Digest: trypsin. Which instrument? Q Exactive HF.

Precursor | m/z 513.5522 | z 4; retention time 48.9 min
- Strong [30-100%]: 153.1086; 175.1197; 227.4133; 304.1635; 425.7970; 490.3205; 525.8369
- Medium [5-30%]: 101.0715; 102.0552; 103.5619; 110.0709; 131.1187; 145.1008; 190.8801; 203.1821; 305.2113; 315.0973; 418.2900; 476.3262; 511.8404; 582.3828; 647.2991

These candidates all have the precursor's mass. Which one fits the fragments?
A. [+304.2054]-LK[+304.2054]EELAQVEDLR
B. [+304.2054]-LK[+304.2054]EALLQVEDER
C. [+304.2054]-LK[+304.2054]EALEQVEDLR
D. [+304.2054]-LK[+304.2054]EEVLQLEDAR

B, [+304.2054]-LK[+304.2054]EALLQVEDER.

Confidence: confident
Assignments:
525.8369: b4++
490.3205: b3++
304.1635: y2+
425.7970: b2++
175.1197: y1+
582.3828: b5++
647.2991: y5+
102.0552: imm E
418.2900: b1+
305.2113: cleaved tag
101.0715: imm Q